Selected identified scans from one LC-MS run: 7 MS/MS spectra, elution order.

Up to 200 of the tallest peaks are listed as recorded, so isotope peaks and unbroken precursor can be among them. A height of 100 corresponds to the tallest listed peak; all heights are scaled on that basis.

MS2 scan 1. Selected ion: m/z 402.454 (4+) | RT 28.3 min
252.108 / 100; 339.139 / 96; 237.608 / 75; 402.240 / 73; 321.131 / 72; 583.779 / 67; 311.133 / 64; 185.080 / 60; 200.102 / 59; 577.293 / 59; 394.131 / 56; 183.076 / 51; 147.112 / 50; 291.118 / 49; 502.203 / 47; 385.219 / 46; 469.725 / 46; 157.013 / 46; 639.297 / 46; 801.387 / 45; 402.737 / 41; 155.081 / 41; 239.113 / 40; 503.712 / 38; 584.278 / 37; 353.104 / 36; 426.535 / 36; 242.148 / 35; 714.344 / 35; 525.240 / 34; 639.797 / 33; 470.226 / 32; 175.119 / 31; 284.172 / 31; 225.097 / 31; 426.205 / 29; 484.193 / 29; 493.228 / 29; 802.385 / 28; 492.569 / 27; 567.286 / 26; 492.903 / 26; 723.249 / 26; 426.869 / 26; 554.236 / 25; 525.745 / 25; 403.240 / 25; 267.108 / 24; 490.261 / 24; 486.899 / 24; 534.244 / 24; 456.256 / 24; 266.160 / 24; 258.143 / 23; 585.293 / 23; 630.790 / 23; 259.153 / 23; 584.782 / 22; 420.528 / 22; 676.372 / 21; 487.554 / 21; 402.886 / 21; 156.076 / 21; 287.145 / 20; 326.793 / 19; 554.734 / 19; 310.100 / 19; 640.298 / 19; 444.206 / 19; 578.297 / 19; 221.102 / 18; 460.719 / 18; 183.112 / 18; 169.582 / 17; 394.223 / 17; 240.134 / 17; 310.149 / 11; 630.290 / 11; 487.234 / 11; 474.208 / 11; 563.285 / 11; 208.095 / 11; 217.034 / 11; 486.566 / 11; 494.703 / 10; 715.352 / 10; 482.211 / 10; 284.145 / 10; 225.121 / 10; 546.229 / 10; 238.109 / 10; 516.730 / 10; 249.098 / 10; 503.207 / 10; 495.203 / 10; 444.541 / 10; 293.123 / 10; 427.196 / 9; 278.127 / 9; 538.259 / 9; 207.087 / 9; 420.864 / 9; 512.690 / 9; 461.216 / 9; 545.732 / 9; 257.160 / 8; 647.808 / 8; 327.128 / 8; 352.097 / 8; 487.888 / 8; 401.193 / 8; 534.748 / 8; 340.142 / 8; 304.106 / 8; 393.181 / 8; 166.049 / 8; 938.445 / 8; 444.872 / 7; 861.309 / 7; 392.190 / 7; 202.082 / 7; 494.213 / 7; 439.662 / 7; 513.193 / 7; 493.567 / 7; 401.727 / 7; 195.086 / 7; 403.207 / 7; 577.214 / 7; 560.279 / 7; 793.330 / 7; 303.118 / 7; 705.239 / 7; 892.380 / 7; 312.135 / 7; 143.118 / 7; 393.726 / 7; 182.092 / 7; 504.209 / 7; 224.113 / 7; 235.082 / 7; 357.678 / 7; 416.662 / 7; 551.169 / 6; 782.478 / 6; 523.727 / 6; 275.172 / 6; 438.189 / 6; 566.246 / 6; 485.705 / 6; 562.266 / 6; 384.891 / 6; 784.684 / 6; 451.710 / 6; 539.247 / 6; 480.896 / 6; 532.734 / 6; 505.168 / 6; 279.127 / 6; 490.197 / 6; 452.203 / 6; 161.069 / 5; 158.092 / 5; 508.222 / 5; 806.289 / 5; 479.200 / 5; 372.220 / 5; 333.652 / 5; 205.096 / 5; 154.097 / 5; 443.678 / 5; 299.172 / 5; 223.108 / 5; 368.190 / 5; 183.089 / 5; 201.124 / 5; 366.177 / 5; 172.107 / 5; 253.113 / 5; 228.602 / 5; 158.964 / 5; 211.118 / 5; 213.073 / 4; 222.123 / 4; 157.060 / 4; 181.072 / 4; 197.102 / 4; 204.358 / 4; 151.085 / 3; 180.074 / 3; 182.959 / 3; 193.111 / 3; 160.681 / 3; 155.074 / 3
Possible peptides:
1. LQAQVEHSHSSQQK - 99%
Molecular formula: C66H107N23O24
Annotated peaks: 147.112 is y(1) | 275.172 is y(2) | 490.261 is y(4) | 577.293 is y(5) | 714.344 is y(6) | 357.678 is y(6)(2+) | 801.387 is y(7) | 938.445 is y(8) | 469.725 is y(8)(2+) | 534.244 is y(9)(2+) | 583.779 is y(10)(2+) | 647.808 is y(11)(2+) | 242.148 is b(2) | 257.160 is y(2)-H2O | 258.143 is y(2)-NH3 | 385.219 is y(3)-H2O | 392.190 is y(7)-H2O(2+) | 460.719 is y(8)-H2O(2+) | 525.240 is y(9)-H2O(2+) | 639.297 is y(11)-NH3(2+) | 225.121 is b(2)-NH3 | 299.172 is internal-AQV | 366.177 is internal-VEH | 461.216 is y(8)-H2O(2+) M+1 | 470.226 is y(8)(2+) M+1 | 525.745 is y(9)-H2O(2+) M+1 | 534.748 is y(9)(2+) M+1 | 578.297 is y(5) M+1 | 584.278 is y(10)(2+) M+1 | 584.782 is y(10)(2+) M+2 | 639.797 is y(11)-NH3(2+) M+1 | 640.298 is y(11)-NH3(2+) M+2 | 715.352 is y(6) M+1 | 802.385 is y(7) M+1

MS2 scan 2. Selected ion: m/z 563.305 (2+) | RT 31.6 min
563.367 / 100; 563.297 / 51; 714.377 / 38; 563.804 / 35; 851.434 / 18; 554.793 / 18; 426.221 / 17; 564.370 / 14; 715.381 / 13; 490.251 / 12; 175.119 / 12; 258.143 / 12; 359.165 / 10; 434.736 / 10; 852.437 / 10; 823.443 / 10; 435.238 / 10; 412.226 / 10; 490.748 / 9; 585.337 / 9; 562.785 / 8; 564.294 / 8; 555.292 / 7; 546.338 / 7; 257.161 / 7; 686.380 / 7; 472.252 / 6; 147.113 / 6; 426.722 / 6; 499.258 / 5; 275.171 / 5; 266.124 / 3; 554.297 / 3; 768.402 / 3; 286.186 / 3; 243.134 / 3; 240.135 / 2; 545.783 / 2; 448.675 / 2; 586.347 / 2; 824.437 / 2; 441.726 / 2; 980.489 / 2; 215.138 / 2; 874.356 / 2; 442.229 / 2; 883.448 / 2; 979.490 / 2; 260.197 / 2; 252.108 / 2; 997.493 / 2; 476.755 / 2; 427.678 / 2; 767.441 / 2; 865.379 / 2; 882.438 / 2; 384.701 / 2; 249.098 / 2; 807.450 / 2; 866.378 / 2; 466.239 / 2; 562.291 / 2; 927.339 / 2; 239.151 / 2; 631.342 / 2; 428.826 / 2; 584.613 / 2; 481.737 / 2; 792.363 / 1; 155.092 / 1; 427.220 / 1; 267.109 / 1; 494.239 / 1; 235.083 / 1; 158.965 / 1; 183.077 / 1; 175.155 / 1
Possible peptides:
1. RSDLIEHQK - 99%
Molecular formula: C47H80N16O16
Annotated peaks: 147.113 is y(1) | 275.171 is y(2) | 412.226 is y(3) | 767.441 is y(6) | 359.165 is b(3) | 472.252 is b(4) | 585.337 is b(5) | 714.377 is b(6) | 851.434 is b(7) | 426.221 is b(7)(2+) | 979.490 is b(8) | 490.251 is b(8)(2+) | 257.161 is y(2)-H2O | 258.143 is y(2)-NH3 | 481.737 is b(8)-NH3(2+) | 686.380 is a(6) | 823.443 is a(7) | 554.297 is precursor-H2O(2+) | 554.793 is precursor-NH3(2+) | 215.138 is internal-IE-CO | 243.134 is internal-IE | 249.098 is internal-EH-H2O | 266.124 is internal-HQ | 267.109 is internal-EH | 426.722 is b(7)(2+) M+1 | 427.220 is b(7)(2+) M+2 | 555.292 is precursor-NH3(2+) M+1 | 715.381 is b(6) M+1 | 852.437 is b(7) M+1 | 980.489 is b(8) M+1

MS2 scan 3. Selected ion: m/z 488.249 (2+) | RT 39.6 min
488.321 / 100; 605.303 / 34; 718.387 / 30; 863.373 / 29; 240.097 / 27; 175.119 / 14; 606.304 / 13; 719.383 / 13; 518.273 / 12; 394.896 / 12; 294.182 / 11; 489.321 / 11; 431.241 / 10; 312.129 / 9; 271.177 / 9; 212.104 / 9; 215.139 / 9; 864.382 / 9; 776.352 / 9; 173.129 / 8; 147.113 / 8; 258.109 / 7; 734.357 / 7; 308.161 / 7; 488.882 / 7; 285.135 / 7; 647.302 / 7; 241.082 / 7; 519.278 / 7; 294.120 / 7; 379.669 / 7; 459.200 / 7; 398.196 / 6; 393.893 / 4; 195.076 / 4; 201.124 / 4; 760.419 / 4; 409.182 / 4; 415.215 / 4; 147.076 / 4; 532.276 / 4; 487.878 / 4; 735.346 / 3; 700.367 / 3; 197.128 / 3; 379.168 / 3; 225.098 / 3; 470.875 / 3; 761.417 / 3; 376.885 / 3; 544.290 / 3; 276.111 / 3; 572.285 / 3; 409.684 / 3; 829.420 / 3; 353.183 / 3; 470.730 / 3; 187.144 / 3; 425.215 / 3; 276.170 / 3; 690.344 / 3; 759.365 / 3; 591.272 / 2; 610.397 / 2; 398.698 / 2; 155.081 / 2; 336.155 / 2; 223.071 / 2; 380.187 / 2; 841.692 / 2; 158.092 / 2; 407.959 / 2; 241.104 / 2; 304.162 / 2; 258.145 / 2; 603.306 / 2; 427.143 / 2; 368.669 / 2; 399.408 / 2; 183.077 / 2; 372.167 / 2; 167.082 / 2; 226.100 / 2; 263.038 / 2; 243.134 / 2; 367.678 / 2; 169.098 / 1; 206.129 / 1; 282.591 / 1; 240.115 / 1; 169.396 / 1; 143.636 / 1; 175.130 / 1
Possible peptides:
1. EQLSSHFK - 99%
Molecular formula: C43H66N12O14
Annotated peaks: 147.113 is y(1) | 294.182 is y(2) | 431.241 is y(3) | 518.273 is y(4) | 605.303 is y(5) | 718.387 is y(6) | 258.109 is b(2) | 276.170 is y(2)-H2O | 829.420 is y(7)-NH3 | 415.215 is y(7)-NH3(2+) | 240.097 is b(2)-H2O | 241.082 is b(2)-NH3 | 353.183 is b(3)-H2O | 294.120 is internal-SSH-H2O | 312.129 is internal-SSH | 372.167 is internal-SHF | 425.215 is internal-LSSH | 459.200 is internal-SSHF | 519.278 is y(4) M+1 | 606.304 is y(5) M+1

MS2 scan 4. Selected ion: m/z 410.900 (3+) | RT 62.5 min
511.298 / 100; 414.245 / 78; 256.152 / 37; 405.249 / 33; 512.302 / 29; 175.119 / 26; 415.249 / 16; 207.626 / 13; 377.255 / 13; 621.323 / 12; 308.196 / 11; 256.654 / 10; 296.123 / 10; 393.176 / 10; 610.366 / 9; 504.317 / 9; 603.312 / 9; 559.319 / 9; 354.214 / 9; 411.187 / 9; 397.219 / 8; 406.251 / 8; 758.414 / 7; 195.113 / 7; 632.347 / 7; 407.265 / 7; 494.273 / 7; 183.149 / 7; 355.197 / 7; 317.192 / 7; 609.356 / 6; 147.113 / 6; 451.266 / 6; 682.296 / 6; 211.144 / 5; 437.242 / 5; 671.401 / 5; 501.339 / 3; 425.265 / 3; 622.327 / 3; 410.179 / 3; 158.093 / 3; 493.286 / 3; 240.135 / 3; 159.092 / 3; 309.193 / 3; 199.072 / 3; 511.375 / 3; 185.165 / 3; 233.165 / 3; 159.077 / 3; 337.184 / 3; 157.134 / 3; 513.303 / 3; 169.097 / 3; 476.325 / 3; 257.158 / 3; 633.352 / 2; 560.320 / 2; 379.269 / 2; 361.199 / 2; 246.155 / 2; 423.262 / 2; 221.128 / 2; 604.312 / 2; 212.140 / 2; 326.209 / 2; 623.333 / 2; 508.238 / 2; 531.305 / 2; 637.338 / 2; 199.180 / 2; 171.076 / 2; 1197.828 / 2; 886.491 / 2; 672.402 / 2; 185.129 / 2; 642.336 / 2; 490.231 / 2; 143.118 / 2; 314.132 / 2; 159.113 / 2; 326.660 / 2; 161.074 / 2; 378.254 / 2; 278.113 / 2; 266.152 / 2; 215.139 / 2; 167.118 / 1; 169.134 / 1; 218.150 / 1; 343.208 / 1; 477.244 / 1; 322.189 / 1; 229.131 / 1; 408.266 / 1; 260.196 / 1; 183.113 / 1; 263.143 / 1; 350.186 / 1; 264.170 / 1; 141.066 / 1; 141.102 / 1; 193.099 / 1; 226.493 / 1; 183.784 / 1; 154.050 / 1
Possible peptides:
1. ESPPPLVPPAAR - 99%
Molecular formula: C56H91N15O16
Annotated peaks: 175.119 is y(1) | 246.155 is y(2) | 317.192 is y(3) | 414.245 is y(4) | 207.626 is y(4)(2+) | 511.298 is y(5) | 256.152 is y(5)(2+) | 610.366 is y(6) | 314.132 is b(3) | 508.238 is b(5) | 621.323 is b(6) | 158.093 is y(1)-NH3 | 229.131 is y(2)-NH3 | 397.219 is y(4)-NH3 | 494.273 is y(5)-NH3 | 199.072 is b(2)-H2O | 296.123 is b(3)-H2O | 393.176 is b(4)-H2O | 490.231 is b(5)-H2O | 603.312 is b(6)-H2O | 141.102 is internal-PA-CO | 167.118 is internal-PP-CO | 169.097 is internal-PA | 183.149 is internal-PL-CO | 195.113 is internal-PP | 211.144 is internal-PL | 240.135 is internal-PAA | 266.152 is internal-PPA | 308.196 is internal-PPL | 337.184 is internal-PPAA | 405.249 is internal-PPPL | 407.265 is internal-PPLV | 504.317 is internal-PPPLV | 256.654 is y(5)(2+) M+1 | 257.158 is y(5)(2+) M+2 | 406.251 is internal-PPPL M+1 | 408.266 is internal-PPLV M+1 | 415.249 is y(4) M+1 | 512.302 is y(5) M+1 | 513.303 is y(5) M+2 | 604.312 is b(6)-H2O M+1 | 622.327 is b(6) M+1 | 623.333 is b(6) M+2

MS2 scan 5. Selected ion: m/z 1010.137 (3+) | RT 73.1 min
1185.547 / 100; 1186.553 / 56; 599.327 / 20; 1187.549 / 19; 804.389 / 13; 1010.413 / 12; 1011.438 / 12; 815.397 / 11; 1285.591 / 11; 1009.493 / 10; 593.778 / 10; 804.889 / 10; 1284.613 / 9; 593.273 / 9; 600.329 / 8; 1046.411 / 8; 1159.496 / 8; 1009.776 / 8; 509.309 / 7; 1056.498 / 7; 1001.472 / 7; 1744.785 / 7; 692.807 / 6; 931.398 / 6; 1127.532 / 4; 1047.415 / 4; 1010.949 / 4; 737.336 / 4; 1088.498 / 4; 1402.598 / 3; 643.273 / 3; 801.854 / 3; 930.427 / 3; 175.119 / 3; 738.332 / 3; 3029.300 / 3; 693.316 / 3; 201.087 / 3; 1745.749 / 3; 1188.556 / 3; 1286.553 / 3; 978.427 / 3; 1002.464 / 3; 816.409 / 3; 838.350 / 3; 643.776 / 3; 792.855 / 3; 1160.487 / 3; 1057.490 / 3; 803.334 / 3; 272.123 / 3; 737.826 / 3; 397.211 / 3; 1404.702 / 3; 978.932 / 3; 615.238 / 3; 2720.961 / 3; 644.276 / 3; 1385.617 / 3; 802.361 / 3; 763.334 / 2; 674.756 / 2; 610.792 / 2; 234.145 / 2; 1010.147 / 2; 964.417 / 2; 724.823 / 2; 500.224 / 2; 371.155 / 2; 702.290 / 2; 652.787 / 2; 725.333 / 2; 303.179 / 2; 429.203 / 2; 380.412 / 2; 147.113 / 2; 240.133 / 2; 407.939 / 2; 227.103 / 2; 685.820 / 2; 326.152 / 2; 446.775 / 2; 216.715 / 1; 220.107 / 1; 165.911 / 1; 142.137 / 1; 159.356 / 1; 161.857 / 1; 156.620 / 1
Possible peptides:
1. SHFQSDTQDLGSVAEAAVPSADSEPGAAQR - 99%
Molecular formula: C125H194N38O50
Annotated peaks: 175.119 is y(1) | 303.179 is y(2) | 599.327 is y(6) | 815.397 is y(8) | 930.427 is y(9) | 1001.472 is y(10) | 1088.498 is y(11) | 1185.547 is y(12) | 593.273 is y(12)(2+) | 1284.613 is y(13) | 500.224 is b(4) | 702.290 is b(6) | 803.334 is b(7) | 931.398 is b(8) | 1046.411 is b(9) | 1159.496 is b(10) | 1402.598 is b(13) | 737.336 is b(14)(2+) | 801.854 is b(15)(2+) | 1744.785 is b(17) | 1286.553 is b(12)-NH3 | 643.273 is b(12)-H2O(2+) | 1385.617 is b(13)-NH3 | 692.807 is b(13)-H2O(2+) | 792.855 is b(15)-H2O(2+) | 201.087 is internal-AE | 227.103 is internal-EP | 272.123 is internal-AEA | 371.155 is internal-PSAD | 593.778 is y(12)(2+) M+1 | 600.329 is y(6) M+1 | 643.776 is b(12)-H2O(2+) M+1 | 644.276 is b(12)-H2O(2+) M+2 | 802.361 is b(15)(2+) M+1 | 1047.415 is b(9) M+1 | 1186.553 is y(12) M+1 | 1187.549 is y(12) M+2 | 1188.556 is y(12) M+3

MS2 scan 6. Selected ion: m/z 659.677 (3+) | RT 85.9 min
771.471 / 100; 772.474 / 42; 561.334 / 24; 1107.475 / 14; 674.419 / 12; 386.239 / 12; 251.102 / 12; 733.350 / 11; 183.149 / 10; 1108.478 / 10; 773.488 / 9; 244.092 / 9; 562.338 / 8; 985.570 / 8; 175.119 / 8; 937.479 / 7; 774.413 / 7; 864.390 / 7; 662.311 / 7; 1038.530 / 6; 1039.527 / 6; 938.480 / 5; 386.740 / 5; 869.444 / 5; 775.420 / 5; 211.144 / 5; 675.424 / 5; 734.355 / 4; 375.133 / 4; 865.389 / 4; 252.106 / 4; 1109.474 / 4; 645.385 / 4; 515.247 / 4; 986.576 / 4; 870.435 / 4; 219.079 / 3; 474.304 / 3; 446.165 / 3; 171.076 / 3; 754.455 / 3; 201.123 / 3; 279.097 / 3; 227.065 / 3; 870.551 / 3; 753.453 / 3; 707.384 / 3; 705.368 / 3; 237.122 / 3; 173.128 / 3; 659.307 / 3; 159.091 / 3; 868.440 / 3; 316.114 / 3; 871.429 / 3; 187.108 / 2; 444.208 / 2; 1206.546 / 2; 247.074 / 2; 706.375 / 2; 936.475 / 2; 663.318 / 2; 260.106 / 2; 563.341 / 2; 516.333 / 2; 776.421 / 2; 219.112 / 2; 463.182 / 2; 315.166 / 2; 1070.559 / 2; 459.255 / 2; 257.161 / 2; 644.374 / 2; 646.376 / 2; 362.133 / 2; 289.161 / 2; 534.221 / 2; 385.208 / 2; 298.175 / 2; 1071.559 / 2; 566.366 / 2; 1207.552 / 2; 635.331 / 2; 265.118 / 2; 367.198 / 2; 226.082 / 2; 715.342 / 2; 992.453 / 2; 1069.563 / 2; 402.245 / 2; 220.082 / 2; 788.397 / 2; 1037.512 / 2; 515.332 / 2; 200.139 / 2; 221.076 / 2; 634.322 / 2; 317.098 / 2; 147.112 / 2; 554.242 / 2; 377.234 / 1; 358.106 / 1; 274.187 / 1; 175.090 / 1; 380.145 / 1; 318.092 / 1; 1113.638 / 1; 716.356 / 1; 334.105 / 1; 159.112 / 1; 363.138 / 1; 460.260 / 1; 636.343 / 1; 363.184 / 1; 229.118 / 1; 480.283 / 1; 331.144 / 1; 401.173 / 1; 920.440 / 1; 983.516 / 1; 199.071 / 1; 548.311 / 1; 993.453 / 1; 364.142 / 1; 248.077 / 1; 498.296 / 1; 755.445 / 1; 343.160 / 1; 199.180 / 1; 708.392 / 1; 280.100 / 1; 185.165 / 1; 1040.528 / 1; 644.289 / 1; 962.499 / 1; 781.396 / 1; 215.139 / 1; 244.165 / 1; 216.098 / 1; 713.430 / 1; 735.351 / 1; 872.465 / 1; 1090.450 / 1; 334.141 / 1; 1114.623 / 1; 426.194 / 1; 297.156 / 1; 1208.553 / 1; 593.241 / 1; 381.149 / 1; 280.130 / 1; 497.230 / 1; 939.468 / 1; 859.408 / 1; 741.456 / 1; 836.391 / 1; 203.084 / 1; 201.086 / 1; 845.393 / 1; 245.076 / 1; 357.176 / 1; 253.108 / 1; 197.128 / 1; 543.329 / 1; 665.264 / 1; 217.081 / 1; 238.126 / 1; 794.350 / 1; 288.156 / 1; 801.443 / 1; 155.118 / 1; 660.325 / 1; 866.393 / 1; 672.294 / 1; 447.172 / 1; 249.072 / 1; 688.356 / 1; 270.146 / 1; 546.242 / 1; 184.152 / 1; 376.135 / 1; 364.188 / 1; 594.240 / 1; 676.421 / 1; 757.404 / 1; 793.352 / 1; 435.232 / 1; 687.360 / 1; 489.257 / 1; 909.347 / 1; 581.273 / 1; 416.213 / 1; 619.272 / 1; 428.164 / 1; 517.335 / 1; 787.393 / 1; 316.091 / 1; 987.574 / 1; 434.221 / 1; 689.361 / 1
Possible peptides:
1. AKDEAFAMQDVPLSSIVR - 99%
Molecular formula: C86H141N23O28S
Annotated peaks: 175.119 is y(1) | 274.187 is y(2) | 474.304 is y(4) | 561.334 is y(5) | 674.419 is y(6) | 771.471 is y(7) | 386.239 is y(7)(2+) | 985.570 is y(9) | 200.139 is b(2) | 315.166 is b(3) | 444.208 is b(4) | 515.247 is b(5) | 662.311 is b(6) | 733.350 is b(7) | 864.390 is b(8) | 992.453 is b(9) | 1107.475 is b(10) | 554.242 is b(10)(2+) | 1206.546 is b(11) | 257.161 is y(2)-NH3 | 543.329 is y(5)-H2O | 377.234 is y(7)-H2O(2+) | 548.311 is y(10)-H2O(2+) | 297.156 is b(3)-H2O | 426.194 is b(4)-H2O | 497.230 is b(5)-H2O | 715.342 is b(7)-H2O | 1090.450 is b(10)-NH3 | 416.213 is a(4) | 634.322 is a(6) | 173.128 is internal-LS-CO | 175.090 is internal-AM-CO | 183.149 is internal-PL-CO | 197.128 is internal-VP | 201.086 is internal-EA | 201.123 is internal-LS | 203.084 is internal-AM | 211.144 is internal-PL | 216.098 is internal-QD-CO | 217.081 is internal-DE-CO | 219.112 is internal-AF | 227.065 is internal-DE-H2O | 244.092 is internal-QD | 245.076 is internal-DE | 260.106 is internal-MQ | 270.146 is internal-LSS-H2O | 288.156 is internal-LSS | 298.175 is internal-PLS | 316.114 is internal-DEA | 331.144 is internal-AMQ | 343.160 is internal-QDV | 375.133 is internal-MQD | 385.208 is internal-PLSS | 463.182 is internal-DEAF | 498.296 is internal-PLSSI | 184.152 is internal-PL-CO M+1 | 376.135 is internal-MQD M+1 | 386.740 is y(7)(2+) M+1 | 562.338 is y(5) M+1 | 563.341 is y(5) M+2 | 663.318 is b(6) M+1 | 675.424 is y(6) M+1 | 676.421 is y(6) M+2 | 734.355 is b(7) M+1 | 772.474 is y(7) M+1 | 865.389 is b(8) M+1 | 866.393 is b(8) M+2 | 986.576 is y(9) M+1 | 987.574 is y(9) M+2 | 993.453 is b(9) M+1 | 1108.478 is b(10) M+1 | 1109.474 is b(10) M+2 | 1207.552 is b(11) M+1 | 1208.553 is b(11) M+2

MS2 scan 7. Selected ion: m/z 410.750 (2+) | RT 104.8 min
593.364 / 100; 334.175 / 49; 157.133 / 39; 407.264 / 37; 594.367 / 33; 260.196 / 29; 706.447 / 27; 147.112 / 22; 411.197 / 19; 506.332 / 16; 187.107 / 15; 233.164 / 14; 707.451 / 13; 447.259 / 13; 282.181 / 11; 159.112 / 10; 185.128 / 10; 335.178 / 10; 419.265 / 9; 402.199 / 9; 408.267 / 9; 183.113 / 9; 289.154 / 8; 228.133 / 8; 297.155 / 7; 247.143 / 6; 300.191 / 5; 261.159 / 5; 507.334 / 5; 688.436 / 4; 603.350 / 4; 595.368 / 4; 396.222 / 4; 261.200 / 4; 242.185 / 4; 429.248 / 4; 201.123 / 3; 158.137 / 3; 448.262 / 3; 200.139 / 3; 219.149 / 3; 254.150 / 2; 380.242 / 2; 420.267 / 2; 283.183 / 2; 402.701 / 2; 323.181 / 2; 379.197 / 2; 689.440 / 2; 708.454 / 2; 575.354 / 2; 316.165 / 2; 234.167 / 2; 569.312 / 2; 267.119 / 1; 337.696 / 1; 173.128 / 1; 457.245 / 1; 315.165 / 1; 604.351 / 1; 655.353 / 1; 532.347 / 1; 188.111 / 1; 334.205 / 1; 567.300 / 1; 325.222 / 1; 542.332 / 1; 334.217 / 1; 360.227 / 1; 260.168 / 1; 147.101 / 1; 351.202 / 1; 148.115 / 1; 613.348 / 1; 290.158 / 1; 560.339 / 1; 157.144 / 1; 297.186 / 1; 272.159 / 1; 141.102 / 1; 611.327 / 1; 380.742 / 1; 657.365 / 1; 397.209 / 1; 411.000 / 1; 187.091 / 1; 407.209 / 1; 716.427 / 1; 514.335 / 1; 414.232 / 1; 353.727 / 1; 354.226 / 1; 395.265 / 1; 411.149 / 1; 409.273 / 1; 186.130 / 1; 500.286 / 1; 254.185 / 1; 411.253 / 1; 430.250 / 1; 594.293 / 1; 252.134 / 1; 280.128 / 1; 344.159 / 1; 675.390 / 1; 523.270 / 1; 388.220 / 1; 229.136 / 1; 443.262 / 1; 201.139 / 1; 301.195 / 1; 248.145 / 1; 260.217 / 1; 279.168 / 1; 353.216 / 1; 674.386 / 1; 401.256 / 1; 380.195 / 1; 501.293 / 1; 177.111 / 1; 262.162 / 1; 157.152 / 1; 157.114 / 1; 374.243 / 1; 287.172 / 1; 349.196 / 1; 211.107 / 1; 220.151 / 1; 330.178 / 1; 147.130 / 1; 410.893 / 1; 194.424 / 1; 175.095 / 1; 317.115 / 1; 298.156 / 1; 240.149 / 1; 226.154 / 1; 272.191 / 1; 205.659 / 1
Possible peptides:
1. NISVIFK - 85%
2. NISVFIK - 10%
Molecular formula: C39H65N9O10
Annotated peaks (best match): 147.112 is y(1) | 407.264 is y(3) | 506.332 is y(4) | 593.364 is y(5) | 297.186 is y(5)(2+) | 706.447 is y(6) | 353.727 is y(6)(2+) | 228.133 is b(2) | 315.165 is b(3) | 414.232 is b(4) | 674.386 is b(6) | 575.354 is y(5)-H2O | 688.436 is y(6)-H2O | 211.107 is b(2)-NH3 | 297.155 is b(3)-H2O | 396.222 is b(4)-H2O | 397.209 is b(4)-NH3 | 200.139 is a(2) | 287.172 is a(3) | 159.112 is internal-SV-CO | 173.128 is internal-IS-CO | 183.113 is internal-IS-H2O | 187.107 is internal-SV | 201.123 is internal-IS | 233.164 is internal-IF-CO | 261.159 is internal-IF | 282.181 is internal-ISV-H2O | 300.191 is internal-ISV | 360.227 is internal-VIF | 447.259 is internal-SVIF | 148.115 is y(1) M+1 | 188.111 is internal-SV M+1 | 201.139 is a(2) M+1 | 229.136 is b(2) M+1 | 234.167 is internal-IF-CO M+1 | 262.162 is internal-IF M+1 | 283.183 is internal-ISV-H2O M+1 | 298.156 is b(3)-H2O M+1 | 301.195 is internal-ISV M+1 | 408.267 is y(3) M+1 | 409.273 is y(3) M+2 | 448.262 is internal-SVIF M+1 | 507.334 is y(4) M+1 | 594.367 is y(5) M+1 | 595.368 is y(5) M+2 | 689.440 is y(6)-H2O M+1 | 707.451 is y(6) M+1 | 708.454 is y(6) M+2

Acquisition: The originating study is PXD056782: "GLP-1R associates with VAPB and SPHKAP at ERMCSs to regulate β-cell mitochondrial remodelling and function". The sample was sourced from Rattus norvegicus. The sample: material: beta cell line (insulinoma cells); extract: anti-FLAG co-immunoprecipitate, on-bead tryptic digest. Protease: trypsin. Peptides were fragmented with HCD and the spectra were recorded on Q Exactive.